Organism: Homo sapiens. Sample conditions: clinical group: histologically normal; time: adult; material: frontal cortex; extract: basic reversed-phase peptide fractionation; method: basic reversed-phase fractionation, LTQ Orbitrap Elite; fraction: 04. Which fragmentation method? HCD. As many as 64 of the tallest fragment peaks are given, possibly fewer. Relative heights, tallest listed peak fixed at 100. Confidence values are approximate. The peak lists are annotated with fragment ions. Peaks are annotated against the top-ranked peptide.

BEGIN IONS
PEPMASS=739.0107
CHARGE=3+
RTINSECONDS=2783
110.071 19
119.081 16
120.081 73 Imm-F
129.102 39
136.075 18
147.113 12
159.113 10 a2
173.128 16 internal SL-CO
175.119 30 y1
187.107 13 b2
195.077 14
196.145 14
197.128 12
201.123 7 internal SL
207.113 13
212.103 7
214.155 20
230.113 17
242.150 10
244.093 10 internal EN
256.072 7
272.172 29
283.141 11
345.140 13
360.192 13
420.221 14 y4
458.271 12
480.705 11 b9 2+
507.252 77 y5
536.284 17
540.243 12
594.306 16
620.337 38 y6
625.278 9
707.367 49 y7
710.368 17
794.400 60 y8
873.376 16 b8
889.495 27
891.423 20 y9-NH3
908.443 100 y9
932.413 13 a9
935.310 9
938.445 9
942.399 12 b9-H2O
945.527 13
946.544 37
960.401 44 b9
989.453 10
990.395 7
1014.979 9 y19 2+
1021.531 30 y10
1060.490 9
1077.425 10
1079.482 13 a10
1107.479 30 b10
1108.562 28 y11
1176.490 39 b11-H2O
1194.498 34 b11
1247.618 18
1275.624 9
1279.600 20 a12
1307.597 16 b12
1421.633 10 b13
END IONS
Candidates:
  VSGDRDENSFSLNSSISSSAR | near certain
Modifications: none
Elemental formula: C88H143N29O38
Theoretical neutral mass: 2214.0149 Da
Error: -2.1 ppm
Matched intensity: 61%
Cleavages seen: 12 of 20
Protein: Microtubule-associated protein 2 (MAP2, P11137)
Location: 1554-1574
Observed mass: 2214.010 Da
Order not shown by the fragments: V1-S2, G3-N8, S18-A20